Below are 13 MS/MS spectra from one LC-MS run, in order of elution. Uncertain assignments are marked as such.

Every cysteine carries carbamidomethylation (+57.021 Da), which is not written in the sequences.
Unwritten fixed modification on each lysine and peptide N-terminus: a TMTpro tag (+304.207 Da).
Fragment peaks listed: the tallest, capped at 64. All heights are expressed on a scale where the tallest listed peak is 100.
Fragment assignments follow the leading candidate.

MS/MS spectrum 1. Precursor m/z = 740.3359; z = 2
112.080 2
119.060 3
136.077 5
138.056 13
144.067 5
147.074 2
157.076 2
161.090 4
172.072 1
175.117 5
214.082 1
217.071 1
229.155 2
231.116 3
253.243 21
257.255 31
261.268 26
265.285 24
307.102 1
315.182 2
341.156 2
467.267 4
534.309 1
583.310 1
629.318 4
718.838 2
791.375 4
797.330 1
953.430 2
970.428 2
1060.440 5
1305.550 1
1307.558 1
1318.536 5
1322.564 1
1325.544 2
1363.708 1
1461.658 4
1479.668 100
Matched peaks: 175.117 -> y1 +R, 1060.440 -> y9, 583.310 -> b2 +DY, 1305.550 -> b9, 970.428 -> b6-H2O, 1479.668 -> precursor, 136.077 -> imm. Y
Top hit: DYTGCSTSER
Confidence: 0.90

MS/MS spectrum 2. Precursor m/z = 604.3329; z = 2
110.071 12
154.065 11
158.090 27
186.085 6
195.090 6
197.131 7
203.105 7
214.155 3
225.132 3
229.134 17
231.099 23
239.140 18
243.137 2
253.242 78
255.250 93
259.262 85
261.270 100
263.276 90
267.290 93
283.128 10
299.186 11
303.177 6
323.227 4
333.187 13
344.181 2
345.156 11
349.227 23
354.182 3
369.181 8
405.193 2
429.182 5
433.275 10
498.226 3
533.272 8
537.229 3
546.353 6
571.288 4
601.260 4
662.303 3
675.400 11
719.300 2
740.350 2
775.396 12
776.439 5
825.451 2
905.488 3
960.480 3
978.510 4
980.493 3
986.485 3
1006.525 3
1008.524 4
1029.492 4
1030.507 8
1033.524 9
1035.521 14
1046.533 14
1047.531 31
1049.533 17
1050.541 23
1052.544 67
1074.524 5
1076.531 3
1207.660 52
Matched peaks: 303.177 -> y2 +QR, 533.272 -> y4 +TE, 662.303 -> y5 +E, 775.396 -> y6 +L, 433.275 -> b1 +Q, 546.353 -> b2 +L, 675.400 -> b3 +E, 776.439 -> b4 +T, 905.488 -> b5 +E, 158.090 -> y1-NH3, 1207.660 -> precursor
Top hit: QLETEQR
Confidence: 0.90

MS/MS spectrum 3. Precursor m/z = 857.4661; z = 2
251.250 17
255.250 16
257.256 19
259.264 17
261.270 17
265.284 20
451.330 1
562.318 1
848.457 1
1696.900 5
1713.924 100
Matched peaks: 562.318 -> b2 +QE, 848.457 -> precursor-H2O²⁺, 1713.924 -> precursor
Top hit: QENTQTEQK
Confidence: 0.60

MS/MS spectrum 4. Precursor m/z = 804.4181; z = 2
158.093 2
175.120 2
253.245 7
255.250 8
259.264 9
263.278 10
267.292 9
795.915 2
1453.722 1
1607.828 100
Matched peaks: 175.120 -> y1 +R, 158.093 -> y1-NH3, 795.915 -> precursor-NH3²⁺, 1607.828 -> precursor
Top hit: SQEAQSLQEQR
Confidence: 0.60

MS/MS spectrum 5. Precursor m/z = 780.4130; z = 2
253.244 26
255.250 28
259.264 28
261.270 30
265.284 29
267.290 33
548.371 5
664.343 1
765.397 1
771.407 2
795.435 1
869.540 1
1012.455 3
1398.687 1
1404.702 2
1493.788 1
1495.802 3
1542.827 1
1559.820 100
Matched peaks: 548.371 -> y2 +PK, 795.435 -> y4 +SC, 664.343 -> b3 +ETE, 765.397 -> b4 +T, 1012.455 -> b6 +SC, 771.407 -> precursor-H2O²⁺, 1559.820 -> precursor
Top hit: ETETSCPK
Confidence: 0.90

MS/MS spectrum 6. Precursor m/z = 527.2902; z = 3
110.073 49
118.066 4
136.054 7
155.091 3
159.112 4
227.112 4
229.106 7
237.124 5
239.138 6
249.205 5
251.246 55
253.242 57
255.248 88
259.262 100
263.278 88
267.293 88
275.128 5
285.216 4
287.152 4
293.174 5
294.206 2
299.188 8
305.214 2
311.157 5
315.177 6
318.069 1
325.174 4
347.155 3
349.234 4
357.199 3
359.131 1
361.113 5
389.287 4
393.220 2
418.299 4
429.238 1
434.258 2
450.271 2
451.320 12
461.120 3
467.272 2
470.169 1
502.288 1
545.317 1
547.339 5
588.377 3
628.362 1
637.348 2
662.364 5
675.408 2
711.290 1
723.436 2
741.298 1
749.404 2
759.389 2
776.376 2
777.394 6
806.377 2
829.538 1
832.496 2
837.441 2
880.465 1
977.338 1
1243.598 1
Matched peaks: 451.320 -> y1 +K, 588.377 -> y2 +H, 675.408 -> y3 +S, 418.299 -> b1 +L, 547.339 -> b2 +E, 662.364 -> b3 +D, 777.394 -> b4 +D, 759.389 -> b4-H2O, 110.073 -> imm. H, 305.214 -> intact tag
Top hit: LEDDQSHK
Confidence: 0.90

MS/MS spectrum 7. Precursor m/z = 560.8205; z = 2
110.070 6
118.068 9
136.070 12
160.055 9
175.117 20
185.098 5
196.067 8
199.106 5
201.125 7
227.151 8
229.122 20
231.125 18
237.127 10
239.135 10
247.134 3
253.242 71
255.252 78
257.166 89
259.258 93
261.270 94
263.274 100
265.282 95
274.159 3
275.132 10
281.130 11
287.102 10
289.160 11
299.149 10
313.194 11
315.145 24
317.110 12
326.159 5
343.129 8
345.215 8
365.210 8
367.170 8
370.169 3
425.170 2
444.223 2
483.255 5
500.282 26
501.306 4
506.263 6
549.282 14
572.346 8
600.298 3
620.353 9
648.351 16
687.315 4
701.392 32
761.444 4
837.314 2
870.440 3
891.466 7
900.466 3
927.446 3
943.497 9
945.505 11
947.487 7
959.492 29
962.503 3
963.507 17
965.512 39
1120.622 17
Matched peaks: 175.117 -> y1 +R, 289.160 -> y2 +N, 572.346 -> y5 +VLA, 701.392 -> y6 +E, 549.282 -> b2 +DE, 648.351 -> b3 +V, 761.444 -> b4 +L, 620.353 -> a3, 1120.622 -> precursor
Top hit: DEVLANR
Confidence: 0.90

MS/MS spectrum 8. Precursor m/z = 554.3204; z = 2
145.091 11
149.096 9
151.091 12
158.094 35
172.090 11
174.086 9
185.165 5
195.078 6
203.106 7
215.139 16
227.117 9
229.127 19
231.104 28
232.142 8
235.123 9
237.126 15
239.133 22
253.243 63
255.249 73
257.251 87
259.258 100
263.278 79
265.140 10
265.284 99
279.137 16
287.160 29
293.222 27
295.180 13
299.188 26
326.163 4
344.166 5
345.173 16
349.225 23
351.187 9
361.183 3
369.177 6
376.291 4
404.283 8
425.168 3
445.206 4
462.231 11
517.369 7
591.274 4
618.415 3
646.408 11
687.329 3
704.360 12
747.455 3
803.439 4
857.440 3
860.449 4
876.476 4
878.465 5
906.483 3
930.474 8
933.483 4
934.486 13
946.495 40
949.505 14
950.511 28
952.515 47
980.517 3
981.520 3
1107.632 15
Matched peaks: 232.142 -> y2 +GR, 361.183 -> y3 +E, 462.231 -> y4 +T, 591.274 -> y5 +E, 704.360 -> y6 +L, 404.283 -> b1 +V, 517.369 -> b2 +L, 646.408 -> b3 +E, 747.455 -> b4 +T, 158.094 -> y1-NH3, 445.206 -> y4-NH3, 687.329 -> y6-NH3, 344.166 -> y6-NH3²⁺, 376.291 -> a1, 618.415 -> a3, 1107.632 -> precursor
Top hit: VLETEGR
Confidence: 0.90

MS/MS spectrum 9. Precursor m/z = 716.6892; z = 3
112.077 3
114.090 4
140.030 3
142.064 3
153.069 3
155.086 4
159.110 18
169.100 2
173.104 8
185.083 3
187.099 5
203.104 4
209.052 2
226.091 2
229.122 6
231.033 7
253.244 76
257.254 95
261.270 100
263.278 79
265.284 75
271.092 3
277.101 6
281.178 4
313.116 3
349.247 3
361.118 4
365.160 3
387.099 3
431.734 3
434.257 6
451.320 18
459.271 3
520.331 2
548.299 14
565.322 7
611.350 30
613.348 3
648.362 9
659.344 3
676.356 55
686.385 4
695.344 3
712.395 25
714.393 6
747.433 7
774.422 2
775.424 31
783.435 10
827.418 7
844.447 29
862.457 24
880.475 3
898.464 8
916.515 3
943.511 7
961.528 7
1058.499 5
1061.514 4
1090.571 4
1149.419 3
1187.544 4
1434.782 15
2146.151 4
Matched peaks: 451.320 -> y1 +K, 611.350 -> y2 +C, 712.395 -> y3 +T, 783.435 -> y4 +A, 898.464 -> y5 +D, 1058.499 -> y6 +C, 1187.544 -> y7 +E, 434.257 -> b1 +E, 548.299 -> b2 +N, 676.356 -> b3 +Q, 775.424 -> b4 +V, 862.457 -> b5 +S, 961.528 -> b6 +V, 1090.571 -> b7 +E, 844.447 -> b5-H2O, 943.511 -> b6-H2O, 648.362 -> a3, 747.433 -> a4
Top hit: ENQVSVECDATCK
Confidence: 0.99

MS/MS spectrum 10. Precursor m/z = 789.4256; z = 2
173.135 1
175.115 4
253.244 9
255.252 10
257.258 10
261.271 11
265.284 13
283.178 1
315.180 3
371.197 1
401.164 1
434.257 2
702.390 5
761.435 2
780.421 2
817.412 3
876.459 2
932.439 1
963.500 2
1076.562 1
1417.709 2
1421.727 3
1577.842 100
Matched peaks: 702.390 -> y6, 817.412 -> y7 +D, 932.439 -> y8 +D, 434.257 -> b1 +E, 761.435 -> b4 +LVD, 876.459 -> b5 +D, 963.500 -> b6 +S, 1076.562 -> b7 +I, 371.197 -> y3-NH3, 780.421 -> precursor-H2O²⁺, 1577.842 -> precursor
Top hit: ELVDDSINNVR
Confidence: 0.90

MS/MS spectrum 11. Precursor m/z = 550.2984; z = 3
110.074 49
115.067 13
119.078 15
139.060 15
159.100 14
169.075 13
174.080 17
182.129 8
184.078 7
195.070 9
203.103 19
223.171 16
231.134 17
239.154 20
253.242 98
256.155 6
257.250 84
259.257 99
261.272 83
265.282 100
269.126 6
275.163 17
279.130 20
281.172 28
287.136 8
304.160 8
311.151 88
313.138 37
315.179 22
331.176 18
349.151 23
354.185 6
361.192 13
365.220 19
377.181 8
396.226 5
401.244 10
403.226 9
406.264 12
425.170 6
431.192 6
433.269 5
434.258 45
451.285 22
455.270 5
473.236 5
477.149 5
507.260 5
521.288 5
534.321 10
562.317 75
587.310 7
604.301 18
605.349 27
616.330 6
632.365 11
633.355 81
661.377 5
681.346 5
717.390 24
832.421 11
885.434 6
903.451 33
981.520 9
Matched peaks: 304.160 -> y2 +ER, 403.226 -> y3 +V, 604.301 -> y5 +NS, 717.390 -> y6 +L, 832.421 -> y7 +D, 903.451 -> y8 +A, 434.258 -> b1 +E, 562.317 -> b2 +Q, 633.355 -> b3 +A, 287.136 -> y2-NH3, 473.236 -> y4-NH3, 885.434 -> y8-H2O, 616.330 -> b3-NH3, 406.264 -> a1, 534.321 -> a2, 605.349 -> a3
Top hit: EQALADLNSVER
Confidence: 0.99

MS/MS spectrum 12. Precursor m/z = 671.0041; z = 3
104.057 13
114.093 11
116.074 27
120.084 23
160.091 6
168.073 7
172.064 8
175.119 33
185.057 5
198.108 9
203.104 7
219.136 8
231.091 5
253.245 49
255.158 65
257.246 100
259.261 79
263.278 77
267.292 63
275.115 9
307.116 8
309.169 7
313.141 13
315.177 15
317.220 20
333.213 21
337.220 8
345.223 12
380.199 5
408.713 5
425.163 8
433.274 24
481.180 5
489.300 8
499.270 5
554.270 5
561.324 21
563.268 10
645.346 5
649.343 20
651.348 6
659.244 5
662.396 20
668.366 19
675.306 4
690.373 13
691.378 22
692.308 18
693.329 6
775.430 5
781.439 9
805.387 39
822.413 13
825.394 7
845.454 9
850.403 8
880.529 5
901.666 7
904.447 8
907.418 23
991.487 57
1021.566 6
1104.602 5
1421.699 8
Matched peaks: 175.119 -> y1 +R, 563.268 -> y4 +QME, 692.308 -> y5 +E, 805.387 -> y6 +L, 904.447 -> y7 +V, 991.487 -> y8 +S, 433.274 -> b1 +Q, 561.324 -> b2 +Q, 690.373 -> b3 +E, 850.403 -> b4 +C, 907.418 -> b5 +G, 822.413 -> a4
Top hit: QQECGISVLEQMER
Confidence: 0.99

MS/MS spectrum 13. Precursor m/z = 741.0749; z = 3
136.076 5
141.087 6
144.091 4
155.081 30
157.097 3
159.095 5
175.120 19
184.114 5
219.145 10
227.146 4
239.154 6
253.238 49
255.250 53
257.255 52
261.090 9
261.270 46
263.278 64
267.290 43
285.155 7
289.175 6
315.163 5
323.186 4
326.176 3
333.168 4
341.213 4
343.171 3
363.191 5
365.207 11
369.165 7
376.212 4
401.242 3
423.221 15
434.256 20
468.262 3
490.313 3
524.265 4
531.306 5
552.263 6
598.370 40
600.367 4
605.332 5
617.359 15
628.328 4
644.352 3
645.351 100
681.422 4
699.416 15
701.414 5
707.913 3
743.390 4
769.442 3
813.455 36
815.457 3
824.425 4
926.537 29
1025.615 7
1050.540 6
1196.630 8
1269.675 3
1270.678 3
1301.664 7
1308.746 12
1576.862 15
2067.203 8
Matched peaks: 175.120 -> y1 +R, 598.370 -> y6, 699.416 -> y7 +T, 813.455 -> y8 +N, 926.537 -> y9 +I, 1025.615 -> y10 +V, 1269.675 -> y12 +DE, 1576.862 -> y15 +PPI, 434.256 -> b1 +E, 531.306 -> b2 +P, 645.351 -> b3 +N, 1196.630 -> b8, 628.328 -> b3-NH3, 1050.540 -> b7-NH3, 617.359 -> a3, 423.221 -> internal PPID, 552.263 -> internal PPIDE, 1270.678 -> y12 M+1
Top hit: EPNPPIDEVINTPGVVAR
Confidence: 0.99

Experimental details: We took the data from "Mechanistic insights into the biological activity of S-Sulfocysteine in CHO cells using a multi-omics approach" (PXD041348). Organism: Cricetulus griseus. Sample details: run type: fraction series; strain: CHO-K1 GS; material: cells; extract: tryptic peptides, high pH reversed-phase fraction; fraction: fraction 1. Digestion protease: trypsin. The instrument was timsTOF Pro.